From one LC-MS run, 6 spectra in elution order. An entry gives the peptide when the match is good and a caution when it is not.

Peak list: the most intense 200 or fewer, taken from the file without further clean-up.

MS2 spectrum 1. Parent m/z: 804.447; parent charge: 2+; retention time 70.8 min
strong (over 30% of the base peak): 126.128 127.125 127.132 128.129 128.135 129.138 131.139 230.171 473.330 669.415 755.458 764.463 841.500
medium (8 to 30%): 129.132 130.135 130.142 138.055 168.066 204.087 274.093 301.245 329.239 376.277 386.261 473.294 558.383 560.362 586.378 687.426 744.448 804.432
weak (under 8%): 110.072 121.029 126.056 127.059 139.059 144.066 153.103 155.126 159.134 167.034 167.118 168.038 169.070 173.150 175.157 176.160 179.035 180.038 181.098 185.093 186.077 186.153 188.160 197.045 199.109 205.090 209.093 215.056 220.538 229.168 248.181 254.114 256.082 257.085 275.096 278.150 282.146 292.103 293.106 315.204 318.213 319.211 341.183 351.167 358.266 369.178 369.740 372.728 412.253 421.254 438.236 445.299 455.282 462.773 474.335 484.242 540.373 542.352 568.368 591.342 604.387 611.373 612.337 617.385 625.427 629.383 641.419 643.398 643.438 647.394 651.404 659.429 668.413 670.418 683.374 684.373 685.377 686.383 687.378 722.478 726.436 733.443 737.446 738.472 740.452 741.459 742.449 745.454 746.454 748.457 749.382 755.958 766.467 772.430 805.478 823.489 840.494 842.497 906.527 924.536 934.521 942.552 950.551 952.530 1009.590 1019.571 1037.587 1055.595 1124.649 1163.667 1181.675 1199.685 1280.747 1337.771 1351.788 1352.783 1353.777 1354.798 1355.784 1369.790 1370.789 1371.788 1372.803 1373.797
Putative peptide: [+229.1629]-VGSLT[+79.9663]PPSSPK[+229.1629] (prob. 0.99)
Calculated monoisotopic mass: 1606.8737 Da; Taxon: Mus musculus
Peaks accounted for: {"126.128": "reporter", "127.125": "reporter", "127.132": "reporter", "128.129": "reporter", "128.135": "reporter", "129.132": "reporter", "129.138": "reporter", "130.135": "reporter", "130.142": "reporter", "131.139": "reporter", "185.093": "PS internal", "230.171": "whole tag", "282.146": "PPS internal", "301.245": "a1", "329.239": "b1", "358.266": "a2", "369.178": "PPSS internal", "372.728": "y5++", "376.277": "y1", "386.261": "b2", "412.253": "y6-H2O++", "421.254": "y6++", "445.299": "a3", "455.282": "b3-H2O", "462.773": "y7-H3PO4++", "473.294": "b3", "473.330": "y2", "474.335": "y2 13C", "542.352": "y3-H2O", "558.383": "a4", "560.362": "y3", "568.368": "b4-H2O", "586.378": "b4", "591.342": "y10-H3PO4++", "629.383": "y4-H2O", "647.394": "y4", "669.415": "b5-H3PO4", "670.418": "b5-H3PO4 13C", "726.436": "y5-H2O", "744.448": "y5", "745.454": "y5 13C", "749.382": "b5-H2O", "755.458": "p-H3PO4++", "755.958": "p-H3PO4++ 13C", "766.467": "b6-H3PO4", "823.489": "y6-H2O", "841.500": "y6", "842.497": "y6 13C", "924.536": "y7-H3PO4", "950.551": "b8-H3PO4", "1037.587": "b9-H3PO4", "1124.649": "y9-H3PO4", "1181.675": "y10-H3PO4"}

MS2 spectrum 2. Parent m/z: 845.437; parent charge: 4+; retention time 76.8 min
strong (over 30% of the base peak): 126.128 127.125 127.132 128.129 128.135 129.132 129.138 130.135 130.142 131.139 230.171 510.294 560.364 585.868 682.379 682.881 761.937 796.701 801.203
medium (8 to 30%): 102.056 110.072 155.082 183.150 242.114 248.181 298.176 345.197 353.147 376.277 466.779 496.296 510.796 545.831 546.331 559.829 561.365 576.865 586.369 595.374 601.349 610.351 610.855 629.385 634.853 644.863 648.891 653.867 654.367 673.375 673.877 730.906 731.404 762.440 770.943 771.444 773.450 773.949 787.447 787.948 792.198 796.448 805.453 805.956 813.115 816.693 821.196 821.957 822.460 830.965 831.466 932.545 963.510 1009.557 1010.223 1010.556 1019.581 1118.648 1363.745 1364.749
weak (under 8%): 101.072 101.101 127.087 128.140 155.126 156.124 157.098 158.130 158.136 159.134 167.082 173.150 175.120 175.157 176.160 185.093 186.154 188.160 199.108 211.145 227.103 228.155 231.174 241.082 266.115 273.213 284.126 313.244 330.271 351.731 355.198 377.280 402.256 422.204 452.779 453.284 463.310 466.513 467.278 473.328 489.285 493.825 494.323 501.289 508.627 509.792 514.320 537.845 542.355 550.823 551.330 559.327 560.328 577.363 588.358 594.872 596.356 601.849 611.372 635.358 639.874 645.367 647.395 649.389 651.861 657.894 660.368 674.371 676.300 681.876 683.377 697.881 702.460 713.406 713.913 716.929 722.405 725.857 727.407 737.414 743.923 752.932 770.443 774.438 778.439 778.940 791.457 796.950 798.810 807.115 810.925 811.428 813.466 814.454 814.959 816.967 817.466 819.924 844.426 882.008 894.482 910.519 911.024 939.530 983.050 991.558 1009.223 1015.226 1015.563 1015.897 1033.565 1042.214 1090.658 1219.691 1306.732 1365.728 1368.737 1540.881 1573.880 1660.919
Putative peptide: [+229.1629]-DK[+229.1629]TESVTSGPLS[+79.9663]PEGSPSK[+229.1629]S[+79.9663]PSK[+229.1629] (prob. 0.70); or [+229.1629]-DK[+229.1629]TESVTSGPLSPEGS[+79.9663]PSK[+229.1629]S[+79.9663]PSK[+229.1629] (prob. 0.25)
Taxon: Mus musculus
Peaks accounted for (top candidate): {"102.056": "immonium E", "126.128": "reporter", "127.087": "GP-CO internal", "127.125": "reporter", "127.132": "reporter", "128.129": "reporter", "128.135": "reporter", "128.140": "reporter", "129.132": "reporter", "129.138": "reporter", "130.135": "reporter", "130.142": "reporter", "131.139": "reporter", "155.082": "GP internal", "157.098": "SP-CO internal", "167.082": "SP-H2O internal", "183.150": "PL-CO internal", "185.093": "SP internal", "199.108": "PE-CO internal", "211.145": "PL internal", "227.103": "PE internal", "230.171": "whole tag", "231.174": "whole tag 13C", "242.114": "SGP internal", "266.115": "PEG-H2O internal", "284.126": "PEG internal", "345.197": "b1", "351.731": "b2++", "355.198": "SGPL internal", "376.277": "y1", "377.280": "y1 13C", "402.256": "b3++", "463.310": "y2", "466.779": "b4++", "467.278": "b4++ 13C", "493.825": "y5-H3PO4++", "494.323": "y5-H3PO4++ 13C", "501.289": "b5-H2O++", "510.294": "b5++", "510.796": "b5++ 13C", "542.355": "y3-H2O", "550.823": "b6-H2O++", "559.829": "b6++", "560.328": "b6++ 13C", "560.364": "y3", "561.365": "y3 13C", "585.868": "y7-H3PO4++", "586.369": "y7-H3PO4++ 13C", "588.358": "K[+229.1629]TE internal", "601.349": "b7-H2O++", "601.849": "b7-H2O++ 13C", "610.351": "b7++", "610.855": "b7++ 13C", "629.385": "y4-H3PO4", "634.853": "y7++", "635.358": "y7++ 13C", "644.863": "b8-H2O++", "645.367": "b8-H2O++ 13C", "653.867": "b8++", "654.367": "b8++ 13C", "657.894": "y9-H3PO4++", "673.375": "b9-H2O++", "673.877": "b9-H2O++ 13C", "682.379": "b9++", "682.881": "b9++ 13C", "683.377": "b9++ 13C2", "697.881": "y9-H2O++", "702.460": "b2", "730.906": "b10++", "731.404": "b10++ 13C", "770.943": "y11-H3PO4++", "771.444": "y11-H3PO4++ 13C", "778.439": "b11-H2O++", "778.940": "b11-H2O++ 13C", "787.447": "b11++", "787.948": "b11++ 13C", "810.925": "y11-H2O++", "811.428": "y11-H2O++ 13C", "819.924": "y11++", "821.957": "b12-H3PO4++", "822.460": "b12-H3PO4++ 13C", "932.545": "b4", "963.510": "b15-H3PO4++", "1019.581": "b5", "1090.658": "a6", "1118.648": "b6", "1219.691": "b7", "1306.732": "b8", "1363.745": "b9", "1364.749": "b9 13C", "1540.881": "y11-H3PO4", "1573.880": "b11"}

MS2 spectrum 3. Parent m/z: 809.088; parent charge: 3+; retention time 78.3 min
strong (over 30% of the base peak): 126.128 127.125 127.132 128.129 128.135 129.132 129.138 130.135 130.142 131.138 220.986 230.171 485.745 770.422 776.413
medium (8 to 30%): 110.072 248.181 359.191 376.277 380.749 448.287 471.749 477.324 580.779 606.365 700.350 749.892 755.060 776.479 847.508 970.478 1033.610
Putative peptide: [+229.1629]-SEDRPSS[+79.9663]PQVSVAAVETK[+229.1629] (prob. 0.80); or [+229.1629]-SEDRPS[+79.9663]SPQVSVAAVETK[+229.1629] (prob. 0.10)
Peaks accounted for (top candidate): {"126.128": "reporter", "127.125": "reporter", "127.132": "reporter", "128.129": "reporter", "128.135": "reporter", "129.132": "reporter", "129.138": "reporter", "130.135": "reporter", "130.142": "reporter", "131.138": "reporter", "230.171": "whole tag", "359.191": "b4++", "376.277": "y1", "477.324": "y2", "485.745": "b7-H3PO4++", "606.365": "y3", "700.350": "b4-NH3", "776.479": "y5", "847.508": "y6", "970.478": "b7-H3PO4", "1033.610": "y8"}

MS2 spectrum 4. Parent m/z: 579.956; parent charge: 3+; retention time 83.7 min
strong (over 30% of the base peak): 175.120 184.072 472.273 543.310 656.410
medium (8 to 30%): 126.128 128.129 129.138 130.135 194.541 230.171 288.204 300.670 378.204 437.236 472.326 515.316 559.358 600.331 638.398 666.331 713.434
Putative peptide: [+229.1629]-AGGGAGGSGGS[+79.9663]GPSAILR (prob. 0.65); or [+229.1629]-AGGGAGGS[+79.9663]GGSGPSAILR (prob. 0.35)
Taxon: Mus musculus
Peaks accounted for (top candidate): {"126.128": "reporter", "128.129": "reporter", "129.138": "reporter", "130.135": "reporter", "175.120": "y1", "230.171": "whole tag", "288.204": "y2", "472.273": "b4", "472.326": "y4", "515.316": "a5", "543.310": "b5", "559.358": "y5", "600.331": "b6", "638.398": "y6-H2O", "656.410": "y6", "713.434": "y7"}

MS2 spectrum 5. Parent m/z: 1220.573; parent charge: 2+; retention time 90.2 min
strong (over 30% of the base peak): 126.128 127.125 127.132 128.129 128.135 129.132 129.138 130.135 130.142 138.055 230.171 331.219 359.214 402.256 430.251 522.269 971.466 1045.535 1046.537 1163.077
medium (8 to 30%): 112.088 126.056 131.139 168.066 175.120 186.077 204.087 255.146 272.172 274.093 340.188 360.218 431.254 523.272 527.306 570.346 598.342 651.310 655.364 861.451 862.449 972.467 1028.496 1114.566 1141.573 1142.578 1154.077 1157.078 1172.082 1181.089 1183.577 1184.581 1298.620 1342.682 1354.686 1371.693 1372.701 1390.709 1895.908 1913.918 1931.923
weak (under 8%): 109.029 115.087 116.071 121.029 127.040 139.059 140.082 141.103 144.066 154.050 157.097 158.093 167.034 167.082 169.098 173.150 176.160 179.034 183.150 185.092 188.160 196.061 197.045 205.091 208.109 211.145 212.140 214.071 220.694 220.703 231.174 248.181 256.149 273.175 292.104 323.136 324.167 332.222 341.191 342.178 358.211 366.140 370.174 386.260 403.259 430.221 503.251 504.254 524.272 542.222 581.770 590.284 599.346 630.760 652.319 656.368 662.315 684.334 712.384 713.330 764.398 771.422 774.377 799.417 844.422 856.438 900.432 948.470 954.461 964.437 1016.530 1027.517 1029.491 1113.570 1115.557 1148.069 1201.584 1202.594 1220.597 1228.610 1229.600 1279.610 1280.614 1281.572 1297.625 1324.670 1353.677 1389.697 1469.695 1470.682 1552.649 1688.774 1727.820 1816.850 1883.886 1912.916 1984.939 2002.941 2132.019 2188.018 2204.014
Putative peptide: [+229.1629]-EAPAGGSGDGLSS[+79.9663]PSPLEYSPR (prob. 0.98)
Calculated monoisotopic mass: 2439.1158 Da; Taxon: Mus musculus
Peaks accounted for: {"112.088": "immonium R-NH3", "126.128": "reporter", "127.125": "reporter", "127.132": "reporter", "128.129": "reporter", "128.135": "reporter", "129.132": "reporter", "129.138": "reporter", "130.135": "reporter", "130.142": "reporter", "131.139": "reporter", "141.103": "AP-CO internal", "157.097": "PS-CO internal", "158.093": "y1-NH3", "167.082": "PS-H2O internal", "169.098": "AP internal", "175.120": "y1", "183.150": "PL-CO internal", "185.092": "PS internal", "211.145": "PL internal", "230.171": "whole tag", "231.174": "whole tag 13C", "255.146": "y2-NH3", "256.149": "y2-NH3 13C", "272.172": "y2", "273.175": "y2 13C", "331.219": "a1", "332.222": "a1 13C", "340.188": "PLE internal", "342.178": "y3-NH3", "359.214": "b1", "360.218": "b1 13C", "370.174": "PAGGS internal", "402.256": "a2", "403.259": "a2 13C", "430.251": "b2", "431.254": "b2 13C", "503.251": "PLEY internal", "504.254": "PLEY internal 13C", "522.269": "y4", "523.272": "y4 13C", "524.272": "PSPLE internal", "527.306": "b3", "570.346": "a4", "590.284": "PLEYS internal", "598.342": "b4", "599.346": "b4 13C", "651.310": "y5", "652.319": "y5 13C", "655.364": "b5", "656.368": "b5 13C", "712.384": "b6", "764.398": "y6", "771.422": "a7", "799.417": "b7", "844.422": "y7-NH3", "856.438": "b8", "861.451": "y7", "862.449": "y7 13C", "971.466": "b9", "972.467": "b9 13C", "1027.517": "y9-H2O", "1028.496": "b10", "1029.491": "b10 13C", "1045.535": "y9", "1046.537": "y9 13C", "1113.570": "a11", "1114.566": "y10-H3PO4", "1141.573": "b11", "1142.578": "b11 13C", "1201.584": "y11-H3PO4", "1202.594": "y11-H3PO4 13C", "1228.610": "b12", "1297.625": "b13-H3PO4", "1298.620": "b13-H3PO4 13C", "1371.693": "y13-H3PO4", "1372.701": "y13-H3PO4 13C", "1912.916": "y20-H3PO4"}

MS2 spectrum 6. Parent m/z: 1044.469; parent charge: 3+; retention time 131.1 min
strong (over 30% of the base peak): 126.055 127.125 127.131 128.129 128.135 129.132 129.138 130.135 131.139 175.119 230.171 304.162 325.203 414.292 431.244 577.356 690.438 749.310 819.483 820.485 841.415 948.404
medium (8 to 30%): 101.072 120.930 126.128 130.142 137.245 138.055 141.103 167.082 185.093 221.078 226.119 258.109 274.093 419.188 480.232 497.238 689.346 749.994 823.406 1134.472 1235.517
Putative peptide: [+229.1629]-ALYLEPS[+79.9663]DGVSPTQETGEAQSQDDER (prob. 0.45); or [+229.1629]-ALYLEPSDGVS[+79.9663]PTQETGEAQSQDDER (prob. 0.35); or [+229.1629]-ALYLEPSDGVSPT[+79.9663]QETGEAQSQDDER (prob. 0.05)
Taxon: Mus musculus
Peaks accounted for (top candidate): {"101.072": "immonium Q", "126.128": "reporter", "127.125": "reporter", "127.131": "reporter", "128.129": "reporter", "128.135": "reporter", "129.132": "reporter", "129.138": "reporter", "130.135": "reporter", "130.142": "reporter", "131.139": "reporter", "167.082": "SP-H2O internal", "175.119": "y1", "185.093": "SP internal", "230.171": "whole tag", "258.109": "QE internal", "304.162": "y2", "414.292": "b2", "419.188": "y3", "577.356": "b3", "690.438": "b4", "749.310": "y6", "819.483": "b5", "820.485": "b5 13C", "948.404": "y8", "1134.472": "y10", "1235.517": "y11"}

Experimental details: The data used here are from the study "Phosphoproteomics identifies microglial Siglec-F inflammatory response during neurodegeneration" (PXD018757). The sample originates from Mus musculus. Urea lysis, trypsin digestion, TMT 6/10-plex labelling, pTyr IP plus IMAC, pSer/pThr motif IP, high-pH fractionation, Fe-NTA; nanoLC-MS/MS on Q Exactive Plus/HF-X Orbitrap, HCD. Recorded for this sample: method: TMT labelled, phosphopeptide enrichment, LC-MS/MS. The sample was digested using trypsin. Method used for fragmentation: HCD.